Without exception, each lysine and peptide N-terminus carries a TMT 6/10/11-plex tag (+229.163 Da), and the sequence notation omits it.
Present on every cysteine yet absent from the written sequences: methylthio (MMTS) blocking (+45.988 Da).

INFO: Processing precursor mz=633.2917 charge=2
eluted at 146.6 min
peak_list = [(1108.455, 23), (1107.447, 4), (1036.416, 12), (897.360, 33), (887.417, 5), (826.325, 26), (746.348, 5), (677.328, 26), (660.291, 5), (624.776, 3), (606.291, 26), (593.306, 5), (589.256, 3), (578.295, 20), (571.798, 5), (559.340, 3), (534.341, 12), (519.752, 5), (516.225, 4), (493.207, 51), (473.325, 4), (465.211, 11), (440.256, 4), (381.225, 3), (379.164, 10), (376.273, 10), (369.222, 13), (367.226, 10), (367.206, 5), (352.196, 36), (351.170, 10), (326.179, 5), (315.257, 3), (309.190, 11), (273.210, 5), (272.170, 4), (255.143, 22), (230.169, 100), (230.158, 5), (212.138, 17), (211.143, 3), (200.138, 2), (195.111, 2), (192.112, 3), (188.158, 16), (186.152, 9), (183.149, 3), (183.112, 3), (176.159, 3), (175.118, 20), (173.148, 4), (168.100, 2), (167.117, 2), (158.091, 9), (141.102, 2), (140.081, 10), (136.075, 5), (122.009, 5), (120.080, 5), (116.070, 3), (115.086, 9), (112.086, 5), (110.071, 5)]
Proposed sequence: CNLACAPPR
Certainty: near certain, 99%
Close rivals: none
PTMs: only the fixed ones
Elemental formula: C48[13C]4H89N14[15N]O13S4
Calculated monoisotopic mass: 1264.5752 Da
Intensity explained: 65%
Residues the ladder does not order: none
Marked peaks:
m/z 175.118: y_1
m/z 272.170: y_2
m/z 369.222: y_3
m/z 440.256: y_4
m/z 589.256: y_5
m/z 660.291: y_6
m/z 887.417: y_8
m/z 379.164: b_1
m/z 493.207: b_2
m/z 606.291: b_3
m/z 677.328: b_4
m/z 826.325: b_5
m/z 897.360: b_6
m/z 158.091: y_1-NH3
m/z 255.143: y_2-NH3
m/z 352.196: y_3-NH3
m/z 351.170: a_1
m/z 465.211: a_2
m/z 578.295: a_3
m/z 624.776: p-NH3++
m/z 167.117: int. PP-CO
m/z 195.111: int. PP
m/z 112.086: imm. R-NH3
m/z 230.169: intact tag

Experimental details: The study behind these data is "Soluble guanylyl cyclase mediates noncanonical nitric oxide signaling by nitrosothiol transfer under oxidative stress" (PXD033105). The study's record names Mus musculus and Rattus norvegicus. The protease here was trypsin. Recorded on Q Exactive HF.